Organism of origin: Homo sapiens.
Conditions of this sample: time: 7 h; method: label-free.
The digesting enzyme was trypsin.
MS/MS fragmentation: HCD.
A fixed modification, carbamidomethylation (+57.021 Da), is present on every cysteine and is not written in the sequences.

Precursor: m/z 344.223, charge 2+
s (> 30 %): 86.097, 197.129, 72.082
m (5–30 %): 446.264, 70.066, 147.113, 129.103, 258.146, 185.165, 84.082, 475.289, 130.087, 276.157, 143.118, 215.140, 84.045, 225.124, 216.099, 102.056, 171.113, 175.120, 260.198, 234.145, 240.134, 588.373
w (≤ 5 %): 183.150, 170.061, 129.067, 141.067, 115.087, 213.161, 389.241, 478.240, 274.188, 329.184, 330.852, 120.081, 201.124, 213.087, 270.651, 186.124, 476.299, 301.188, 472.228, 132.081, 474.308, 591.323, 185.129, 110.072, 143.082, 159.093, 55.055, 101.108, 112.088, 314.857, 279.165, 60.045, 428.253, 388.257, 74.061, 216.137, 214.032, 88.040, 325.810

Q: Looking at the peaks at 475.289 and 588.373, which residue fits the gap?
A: The observed gap, 113.084, agrees with the residue mass of leucine or isoleucine (L/I), 113.084.

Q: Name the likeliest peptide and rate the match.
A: VLSGALK (very likely, 95%)

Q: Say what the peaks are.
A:
m/z 147.113: y(1) +K
m/z 260.198: y(2) +L
m/z 388.257: y(4) +GA
m/z 475.289: y(5) +S
m/z 588.373: y(6) +L
m/z 213.161: b(2) +VL
m/z 428.253: b(5) +SGA
m/z 129.103: y(1)-H2O
m/z 130.087: y(1)-NH3
m/z 185.165: a(2)
m/z 129.067: GA internal
m/z 185.129: AL internal
m/z 201.124: LS internal
m/z 216.099: SGA internal
m/z 240.134: LSG-H2O internal
m/z 258.146: LSG internal
m/z 329.184: LSGA internal
m/z 60.045: imm S
m/z 72.082: imm V
m/z 84.082: imm K-NH3
m/z 86.097: imm L/I
m/z 101.108: imm K

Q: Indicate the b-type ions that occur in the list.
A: b2 and b5.